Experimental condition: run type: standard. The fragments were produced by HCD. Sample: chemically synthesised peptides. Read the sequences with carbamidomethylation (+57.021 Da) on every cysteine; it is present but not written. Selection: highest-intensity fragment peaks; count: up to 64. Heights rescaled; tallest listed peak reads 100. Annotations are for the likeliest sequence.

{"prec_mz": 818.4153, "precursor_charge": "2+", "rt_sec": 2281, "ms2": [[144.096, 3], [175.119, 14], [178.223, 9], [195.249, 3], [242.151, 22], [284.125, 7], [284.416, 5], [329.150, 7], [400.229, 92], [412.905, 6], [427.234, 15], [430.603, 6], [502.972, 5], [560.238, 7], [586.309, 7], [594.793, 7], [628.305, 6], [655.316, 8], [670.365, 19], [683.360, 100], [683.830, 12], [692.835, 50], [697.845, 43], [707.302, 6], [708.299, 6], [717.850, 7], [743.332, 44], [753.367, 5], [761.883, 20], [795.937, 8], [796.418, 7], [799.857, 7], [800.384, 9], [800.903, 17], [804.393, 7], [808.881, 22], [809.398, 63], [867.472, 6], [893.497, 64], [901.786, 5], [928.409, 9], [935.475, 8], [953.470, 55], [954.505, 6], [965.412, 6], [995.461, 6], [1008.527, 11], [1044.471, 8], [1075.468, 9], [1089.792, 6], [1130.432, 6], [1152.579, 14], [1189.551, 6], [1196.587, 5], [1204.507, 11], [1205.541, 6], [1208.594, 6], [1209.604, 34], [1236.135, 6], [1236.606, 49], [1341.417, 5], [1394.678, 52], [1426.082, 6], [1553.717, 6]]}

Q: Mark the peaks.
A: y5 = 683.360, y3 = 400.229, y7 = 893.497, b10 = 953.470, y13 = 1394.678, b12 = 1236.606, b8 = 743.332, y13++ = 697.845, y11 = 1209.604, b2 = 242.151, y14++ = 761.883, b4 = 427.234, y1 = 175.119, y10 = 1152.579, y8 = 1008.527, y4 = 586.309, b7 = 628.305, y14-NH3++ = 753.367

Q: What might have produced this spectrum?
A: LQGQGGSDPLPWPQR (almost certain)

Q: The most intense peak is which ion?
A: At m/z 683.360: y5, corresponding to the last 5 residues (PWPQR), charge 1+.